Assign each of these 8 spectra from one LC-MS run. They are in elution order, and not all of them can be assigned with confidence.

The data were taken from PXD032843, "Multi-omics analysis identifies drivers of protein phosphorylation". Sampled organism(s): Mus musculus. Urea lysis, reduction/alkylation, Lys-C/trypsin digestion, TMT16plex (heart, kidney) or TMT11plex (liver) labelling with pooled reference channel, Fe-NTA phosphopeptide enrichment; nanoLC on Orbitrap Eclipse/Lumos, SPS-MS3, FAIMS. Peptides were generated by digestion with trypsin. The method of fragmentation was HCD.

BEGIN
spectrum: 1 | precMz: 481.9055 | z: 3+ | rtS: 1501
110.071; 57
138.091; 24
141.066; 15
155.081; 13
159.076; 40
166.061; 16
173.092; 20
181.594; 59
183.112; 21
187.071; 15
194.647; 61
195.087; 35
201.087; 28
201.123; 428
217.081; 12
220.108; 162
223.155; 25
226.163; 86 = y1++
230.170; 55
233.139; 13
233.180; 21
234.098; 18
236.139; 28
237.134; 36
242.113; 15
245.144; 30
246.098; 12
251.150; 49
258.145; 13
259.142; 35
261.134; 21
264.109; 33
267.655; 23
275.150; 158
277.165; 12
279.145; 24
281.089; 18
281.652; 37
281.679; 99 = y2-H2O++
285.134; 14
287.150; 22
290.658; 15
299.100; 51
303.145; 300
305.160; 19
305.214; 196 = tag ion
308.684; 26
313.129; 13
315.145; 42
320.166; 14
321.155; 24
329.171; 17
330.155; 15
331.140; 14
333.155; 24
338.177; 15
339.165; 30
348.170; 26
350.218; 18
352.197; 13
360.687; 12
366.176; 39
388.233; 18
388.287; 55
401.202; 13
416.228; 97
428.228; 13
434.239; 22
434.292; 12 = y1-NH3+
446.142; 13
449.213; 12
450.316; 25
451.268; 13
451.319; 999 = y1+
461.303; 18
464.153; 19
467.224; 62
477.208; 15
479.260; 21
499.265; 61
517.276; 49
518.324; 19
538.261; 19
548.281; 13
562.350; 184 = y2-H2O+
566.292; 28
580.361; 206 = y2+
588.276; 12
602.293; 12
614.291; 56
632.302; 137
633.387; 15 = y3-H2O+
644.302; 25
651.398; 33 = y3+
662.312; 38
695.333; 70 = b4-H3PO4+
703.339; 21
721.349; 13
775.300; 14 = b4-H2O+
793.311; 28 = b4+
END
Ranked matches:
1. [TMTpro]-SS[Phospho]SM[Oxidation]AEK[TMTpro], probability 0.45
2. [TMTpro]-S[Phospho]SSM[Oxidation]AEK[TMTpro], probability 0.30
3. [TMTpro]-SSS[Phospho]M[Oxidation]AEK[TMTpro], probability 0.10

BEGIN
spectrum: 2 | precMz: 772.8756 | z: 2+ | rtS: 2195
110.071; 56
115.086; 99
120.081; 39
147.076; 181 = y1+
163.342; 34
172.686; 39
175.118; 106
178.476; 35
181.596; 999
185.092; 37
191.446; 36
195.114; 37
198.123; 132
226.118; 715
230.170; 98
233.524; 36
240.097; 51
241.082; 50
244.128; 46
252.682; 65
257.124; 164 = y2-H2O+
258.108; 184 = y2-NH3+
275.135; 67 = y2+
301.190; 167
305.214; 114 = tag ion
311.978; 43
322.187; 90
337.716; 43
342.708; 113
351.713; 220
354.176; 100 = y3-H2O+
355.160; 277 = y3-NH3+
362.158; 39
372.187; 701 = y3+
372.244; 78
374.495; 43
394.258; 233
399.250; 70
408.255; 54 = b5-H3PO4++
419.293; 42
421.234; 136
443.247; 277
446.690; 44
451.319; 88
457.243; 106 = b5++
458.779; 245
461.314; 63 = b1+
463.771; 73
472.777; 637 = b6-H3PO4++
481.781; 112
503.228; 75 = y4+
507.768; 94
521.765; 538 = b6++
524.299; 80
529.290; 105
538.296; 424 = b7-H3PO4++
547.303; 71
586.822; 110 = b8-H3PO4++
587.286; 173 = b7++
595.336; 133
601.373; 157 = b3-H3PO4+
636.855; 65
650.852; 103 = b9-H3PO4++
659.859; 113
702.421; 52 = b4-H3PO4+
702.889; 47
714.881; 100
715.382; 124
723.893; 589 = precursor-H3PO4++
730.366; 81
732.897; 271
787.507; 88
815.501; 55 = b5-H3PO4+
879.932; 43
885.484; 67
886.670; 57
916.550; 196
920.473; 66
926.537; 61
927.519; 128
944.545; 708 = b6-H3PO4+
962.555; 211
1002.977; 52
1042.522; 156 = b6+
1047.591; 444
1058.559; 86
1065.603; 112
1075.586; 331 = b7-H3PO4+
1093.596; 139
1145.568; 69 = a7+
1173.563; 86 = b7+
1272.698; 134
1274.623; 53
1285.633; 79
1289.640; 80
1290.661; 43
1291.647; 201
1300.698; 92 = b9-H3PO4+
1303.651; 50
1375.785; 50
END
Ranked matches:
1. [TMTpro]-RAS[Phospho]TIEMPQQ, probability 0.95

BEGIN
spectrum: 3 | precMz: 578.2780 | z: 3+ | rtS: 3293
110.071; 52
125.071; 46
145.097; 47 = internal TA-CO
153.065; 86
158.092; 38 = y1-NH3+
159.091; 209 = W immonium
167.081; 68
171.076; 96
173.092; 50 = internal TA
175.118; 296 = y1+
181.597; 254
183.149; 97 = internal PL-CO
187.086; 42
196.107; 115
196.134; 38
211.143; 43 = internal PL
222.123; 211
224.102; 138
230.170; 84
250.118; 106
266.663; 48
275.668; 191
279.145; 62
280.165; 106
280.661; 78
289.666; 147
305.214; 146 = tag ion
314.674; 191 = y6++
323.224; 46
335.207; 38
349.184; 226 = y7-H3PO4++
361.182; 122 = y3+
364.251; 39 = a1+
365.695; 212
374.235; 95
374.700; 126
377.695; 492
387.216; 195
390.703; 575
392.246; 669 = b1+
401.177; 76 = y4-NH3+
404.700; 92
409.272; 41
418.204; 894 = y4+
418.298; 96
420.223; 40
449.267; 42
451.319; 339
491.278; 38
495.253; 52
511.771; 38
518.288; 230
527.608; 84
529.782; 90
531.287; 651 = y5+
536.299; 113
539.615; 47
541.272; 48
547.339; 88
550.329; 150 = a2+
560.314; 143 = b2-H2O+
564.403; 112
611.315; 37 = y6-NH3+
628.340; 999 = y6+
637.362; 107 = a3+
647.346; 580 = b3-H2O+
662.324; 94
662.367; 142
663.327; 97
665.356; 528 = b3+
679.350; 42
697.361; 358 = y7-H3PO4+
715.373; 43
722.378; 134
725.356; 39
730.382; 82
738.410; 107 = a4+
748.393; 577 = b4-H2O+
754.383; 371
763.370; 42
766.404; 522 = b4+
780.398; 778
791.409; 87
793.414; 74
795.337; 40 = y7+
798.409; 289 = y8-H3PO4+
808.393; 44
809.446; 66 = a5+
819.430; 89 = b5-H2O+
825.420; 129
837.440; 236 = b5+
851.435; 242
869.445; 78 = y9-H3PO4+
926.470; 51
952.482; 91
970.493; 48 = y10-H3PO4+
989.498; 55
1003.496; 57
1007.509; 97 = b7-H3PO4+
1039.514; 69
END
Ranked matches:
1. [TMTpro]-SWSTATS[Phospho]PLGGER, probability 0.98

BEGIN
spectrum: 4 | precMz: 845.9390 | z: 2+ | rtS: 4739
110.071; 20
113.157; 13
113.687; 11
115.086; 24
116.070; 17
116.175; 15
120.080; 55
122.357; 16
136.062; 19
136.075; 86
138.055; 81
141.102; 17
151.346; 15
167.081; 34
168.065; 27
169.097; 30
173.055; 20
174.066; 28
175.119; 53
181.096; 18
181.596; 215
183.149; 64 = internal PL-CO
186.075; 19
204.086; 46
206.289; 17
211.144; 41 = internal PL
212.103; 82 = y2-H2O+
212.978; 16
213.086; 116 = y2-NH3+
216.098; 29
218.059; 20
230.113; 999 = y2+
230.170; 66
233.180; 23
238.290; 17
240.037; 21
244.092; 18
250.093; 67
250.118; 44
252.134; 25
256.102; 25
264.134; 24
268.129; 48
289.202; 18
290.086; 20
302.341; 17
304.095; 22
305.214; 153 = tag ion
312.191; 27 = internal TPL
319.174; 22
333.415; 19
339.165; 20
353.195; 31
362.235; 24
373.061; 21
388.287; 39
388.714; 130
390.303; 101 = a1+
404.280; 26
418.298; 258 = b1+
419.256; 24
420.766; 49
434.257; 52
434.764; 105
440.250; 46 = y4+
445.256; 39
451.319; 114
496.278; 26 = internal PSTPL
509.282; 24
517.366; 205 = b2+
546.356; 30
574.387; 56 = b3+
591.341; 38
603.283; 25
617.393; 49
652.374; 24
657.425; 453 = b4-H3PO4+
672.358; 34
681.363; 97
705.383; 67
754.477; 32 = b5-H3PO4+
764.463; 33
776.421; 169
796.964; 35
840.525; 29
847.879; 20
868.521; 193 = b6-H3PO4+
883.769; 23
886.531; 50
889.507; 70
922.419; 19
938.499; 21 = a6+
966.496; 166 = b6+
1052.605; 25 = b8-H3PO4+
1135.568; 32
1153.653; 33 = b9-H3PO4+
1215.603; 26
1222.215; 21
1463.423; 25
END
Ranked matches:
1. [TMTpro]-LVGT[Phospho]PNPSTPLPN, probability 0.98

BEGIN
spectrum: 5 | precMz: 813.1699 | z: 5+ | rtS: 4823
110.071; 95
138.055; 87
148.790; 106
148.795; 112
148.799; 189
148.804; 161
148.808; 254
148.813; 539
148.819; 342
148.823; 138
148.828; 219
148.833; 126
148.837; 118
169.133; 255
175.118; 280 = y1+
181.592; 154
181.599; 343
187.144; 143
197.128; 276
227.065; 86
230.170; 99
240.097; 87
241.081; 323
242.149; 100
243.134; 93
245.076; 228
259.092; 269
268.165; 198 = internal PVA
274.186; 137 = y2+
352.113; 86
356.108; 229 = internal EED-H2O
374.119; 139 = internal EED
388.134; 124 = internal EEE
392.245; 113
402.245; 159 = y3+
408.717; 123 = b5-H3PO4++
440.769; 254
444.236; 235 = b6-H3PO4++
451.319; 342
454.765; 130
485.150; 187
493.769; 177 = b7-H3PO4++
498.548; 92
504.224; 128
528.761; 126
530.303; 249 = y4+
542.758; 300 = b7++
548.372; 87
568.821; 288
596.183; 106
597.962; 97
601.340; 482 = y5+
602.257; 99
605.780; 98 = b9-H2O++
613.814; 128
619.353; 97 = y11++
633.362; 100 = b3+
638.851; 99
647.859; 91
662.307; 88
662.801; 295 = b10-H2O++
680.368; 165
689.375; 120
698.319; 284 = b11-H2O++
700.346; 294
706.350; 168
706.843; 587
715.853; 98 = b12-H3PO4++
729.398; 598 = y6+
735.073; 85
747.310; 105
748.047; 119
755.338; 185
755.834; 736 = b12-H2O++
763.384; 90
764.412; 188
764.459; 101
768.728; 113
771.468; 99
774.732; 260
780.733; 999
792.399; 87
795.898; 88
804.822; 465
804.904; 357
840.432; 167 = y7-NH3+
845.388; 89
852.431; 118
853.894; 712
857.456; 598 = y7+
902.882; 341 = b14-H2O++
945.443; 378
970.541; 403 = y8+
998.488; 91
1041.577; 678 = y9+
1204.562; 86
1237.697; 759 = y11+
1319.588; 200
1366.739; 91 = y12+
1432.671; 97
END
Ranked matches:
1. [TMTpro]-RGN[Deamidated]NS[Phospho]AVGSNADLT[Phospho]IEEDEEEEPVALQQAQQVR, probability 0.80
2. [TMTpro]-RGNN[Deamidated]S[Phospho]AVGSNADLT[Phospho]IEEDEEEEPVALQQAQQVR, probability 0.05

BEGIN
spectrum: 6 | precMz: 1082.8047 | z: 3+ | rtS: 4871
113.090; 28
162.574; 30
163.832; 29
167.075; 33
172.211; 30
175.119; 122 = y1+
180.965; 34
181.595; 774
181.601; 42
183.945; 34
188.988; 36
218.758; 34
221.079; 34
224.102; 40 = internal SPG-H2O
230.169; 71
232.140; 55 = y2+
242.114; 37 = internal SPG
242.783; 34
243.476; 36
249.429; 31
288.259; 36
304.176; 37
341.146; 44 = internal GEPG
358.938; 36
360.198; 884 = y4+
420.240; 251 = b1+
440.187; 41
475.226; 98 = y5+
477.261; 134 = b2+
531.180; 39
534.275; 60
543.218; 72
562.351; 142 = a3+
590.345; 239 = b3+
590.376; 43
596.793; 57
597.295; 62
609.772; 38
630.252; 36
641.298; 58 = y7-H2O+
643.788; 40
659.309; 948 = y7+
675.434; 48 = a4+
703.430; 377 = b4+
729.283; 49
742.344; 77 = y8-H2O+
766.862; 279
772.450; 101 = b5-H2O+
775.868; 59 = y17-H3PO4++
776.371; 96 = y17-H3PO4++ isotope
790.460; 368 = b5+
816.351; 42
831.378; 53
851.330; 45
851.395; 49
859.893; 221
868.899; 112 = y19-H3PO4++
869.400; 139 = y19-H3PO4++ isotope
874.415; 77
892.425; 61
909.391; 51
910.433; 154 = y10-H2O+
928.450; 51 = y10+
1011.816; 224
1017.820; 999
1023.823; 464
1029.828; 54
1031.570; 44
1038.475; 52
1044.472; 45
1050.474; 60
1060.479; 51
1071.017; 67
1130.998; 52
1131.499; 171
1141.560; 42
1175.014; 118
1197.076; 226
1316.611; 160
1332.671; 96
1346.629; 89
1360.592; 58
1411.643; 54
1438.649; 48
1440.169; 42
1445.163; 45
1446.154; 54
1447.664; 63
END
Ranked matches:
1. [TMTpro]-DGLLSPGS[Phospho]WN[Deamidated]GEPGGEGS[Phospho]RPATPSDGAGR, probability 0.70
2. [TMTpro]-DGLLSPGS[Phospho]WNGEPGGEGSRPAT[Phospho]PSDGAGR as its M+1 isotope, probability 0.15

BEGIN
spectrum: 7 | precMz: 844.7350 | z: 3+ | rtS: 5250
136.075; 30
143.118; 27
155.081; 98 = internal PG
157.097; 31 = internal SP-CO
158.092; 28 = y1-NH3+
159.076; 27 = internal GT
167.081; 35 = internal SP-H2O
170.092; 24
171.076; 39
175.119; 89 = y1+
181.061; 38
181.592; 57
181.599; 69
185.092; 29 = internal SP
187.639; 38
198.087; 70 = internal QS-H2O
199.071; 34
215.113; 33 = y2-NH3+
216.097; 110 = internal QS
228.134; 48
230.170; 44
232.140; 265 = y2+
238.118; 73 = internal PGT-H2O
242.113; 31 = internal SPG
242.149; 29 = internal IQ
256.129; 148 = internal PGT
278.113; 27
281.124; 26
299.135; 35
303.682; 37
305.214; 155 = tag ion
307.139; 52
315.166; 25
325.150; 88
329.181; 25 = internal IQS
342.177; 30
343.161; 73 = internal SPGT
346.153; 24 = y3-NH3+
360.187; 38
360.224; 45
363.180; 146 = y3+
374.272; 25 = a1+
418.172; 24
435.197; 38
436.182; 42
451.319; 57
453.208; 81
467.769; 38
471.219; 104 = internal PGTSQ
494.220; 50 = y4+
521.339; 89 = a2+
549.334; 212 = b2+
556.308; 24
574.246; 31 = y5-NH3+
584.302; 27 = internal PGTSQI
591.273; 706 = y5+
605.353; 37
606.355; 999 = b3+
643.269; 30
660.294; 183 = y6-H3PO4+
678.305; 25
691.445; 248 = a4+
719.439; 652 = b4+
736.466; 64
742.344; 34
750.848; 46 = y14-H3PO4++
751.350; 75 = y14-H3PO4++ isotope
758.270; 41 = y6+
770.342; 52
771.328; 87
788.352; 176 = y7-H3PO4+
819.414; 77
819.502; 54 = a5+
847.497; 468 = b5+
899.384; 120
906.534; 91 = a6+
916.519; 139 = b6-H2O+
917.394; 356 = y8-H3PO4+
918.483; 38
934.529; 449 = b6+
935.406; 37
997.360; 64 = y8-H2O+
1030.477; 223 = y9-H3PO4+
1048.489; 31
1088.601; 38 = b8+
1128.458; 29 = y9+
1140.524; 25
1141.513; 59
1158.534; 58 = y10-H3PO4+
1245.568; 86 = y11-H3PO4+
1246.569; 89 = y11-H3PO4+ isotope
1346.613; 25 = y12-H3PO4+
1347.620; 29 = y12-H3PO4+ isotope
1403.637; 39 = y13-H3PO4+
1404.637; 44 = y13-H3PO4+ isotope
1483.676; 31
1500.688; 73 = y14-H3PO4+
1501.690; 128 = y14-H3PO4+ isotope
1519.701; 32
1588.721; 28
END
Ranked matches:
1. [TMTpro]-PFGIQSPGTSQIEQS[Phospho]PMMGR, probability 0.99

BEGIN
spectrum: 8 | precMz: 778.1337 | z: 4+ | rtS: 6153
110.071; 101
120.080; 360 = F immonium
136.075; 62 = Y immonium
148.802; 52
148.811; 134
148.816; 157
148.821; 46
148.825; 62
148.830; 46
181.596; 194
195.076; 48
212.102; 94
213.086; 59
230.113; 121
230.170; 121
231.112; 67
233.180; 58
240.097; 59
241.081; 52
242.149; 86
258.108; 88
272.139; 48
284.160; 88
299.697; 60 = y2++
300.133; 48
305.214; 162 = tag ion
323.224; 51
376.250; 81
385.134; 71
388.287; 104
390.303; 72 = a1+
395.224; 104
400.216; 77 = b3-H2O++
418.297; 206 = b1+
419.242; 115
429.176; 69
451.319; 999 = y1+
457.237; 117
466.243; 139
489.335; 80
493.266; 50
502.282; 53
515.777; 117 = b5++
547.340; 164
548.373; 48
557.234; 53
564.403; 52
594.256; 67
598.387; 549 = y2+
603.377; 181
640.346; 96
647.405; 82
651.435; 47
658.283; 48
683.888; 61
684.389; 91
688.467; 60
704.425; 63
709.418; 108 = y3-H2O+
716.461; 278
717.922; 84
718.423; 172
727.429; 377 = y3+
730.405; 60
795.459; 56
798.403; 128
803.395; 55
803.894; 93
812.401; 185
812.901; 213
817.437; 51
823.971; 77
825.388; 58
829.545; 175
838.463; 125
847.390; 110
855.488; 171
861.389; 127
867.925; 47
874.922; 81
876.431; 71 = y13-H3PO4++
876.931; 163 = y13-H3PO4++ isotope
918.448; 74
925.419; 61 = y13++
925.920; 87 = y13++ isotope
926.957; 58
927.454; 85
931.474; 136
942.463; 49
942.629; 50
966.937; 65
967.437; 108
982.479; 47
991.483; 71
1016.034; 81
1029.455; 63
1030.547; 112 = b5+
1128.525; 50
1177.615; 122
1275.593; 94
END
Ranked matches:
1. [TMTpro]-LY[Phospho]RGRTQEETDDPS[Phospho]VIGEFK[TMTpro] as its M+1 isotope, probability 0.20
2. [TMTpro]-LY[Phospho]RGRTQEET[Phospho]DDPSVIGEFK[TMTpro] as its M+1 isotope, probability 0.10